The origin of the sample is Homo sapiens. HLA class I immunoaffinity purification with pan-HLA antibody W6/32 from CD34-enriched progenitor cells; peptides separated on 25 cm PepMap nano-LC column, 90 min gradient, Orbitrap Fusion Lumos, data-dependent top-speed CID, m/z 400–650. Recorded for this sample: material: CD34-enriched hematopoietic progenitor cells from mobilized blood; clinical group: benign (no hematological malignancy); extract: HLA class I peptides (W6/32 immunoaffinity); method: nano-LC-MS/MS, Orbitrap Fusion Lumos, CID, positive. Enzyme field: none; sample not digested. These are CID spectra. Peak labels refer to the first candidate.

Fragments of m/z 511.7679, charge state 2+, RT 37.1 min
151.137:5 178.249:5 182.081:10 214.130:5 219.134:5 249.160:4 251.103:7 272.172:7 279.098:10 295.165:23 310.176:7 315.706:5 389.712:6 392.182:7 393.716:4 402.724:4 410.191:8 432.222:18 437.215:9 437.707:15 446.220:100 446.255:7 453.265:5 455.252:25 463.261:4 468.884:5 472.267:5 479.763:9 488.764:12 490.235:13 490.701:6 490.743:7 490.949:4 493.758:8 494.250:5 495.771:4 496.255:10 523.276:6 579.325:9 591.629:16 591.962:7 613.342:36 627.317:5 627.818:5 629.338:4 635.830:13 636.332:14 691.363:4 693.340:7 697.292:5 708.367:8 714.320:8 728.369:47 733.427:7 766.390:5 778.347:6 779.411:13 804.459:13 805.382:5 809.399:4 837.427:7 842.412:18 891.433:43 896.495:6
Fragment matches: b2 (214.130), internal-DY-CO (251.103), internal-DY (279.098), y2 (295.165), y3-H2O (392.182), y3 (410.191), b8-H2O^2+ (437.215), b8-NH3^2+ (437.707), b8^2+ (446.220), y4 (523.276), b6 (613.342), b7 (728.369), y7 (809.399), b8 (891.433)
Best match: GRTGQIDYL
Conf.: almost certain
Competing matches: none
Molecular formula: C44H71N13O15 | Error: +1.9 ppm | Bonds covered: 5 of 8 | From protein: Apoptotic protease-activating factor 1 (APAF1, O14727) | Protein's organism: Homo sapiens | Neutral mass: 1021.521 Da | Residues whose order the peaks leave open: G1-R2, T3-Q5
Looks chimeric with: GEANGVWKY (2+), giving y1 (182.081), y2 (310.176), y3 (496.255), b7 (714.320), y6 (766.390), y7 (837.427), b8 (842.412)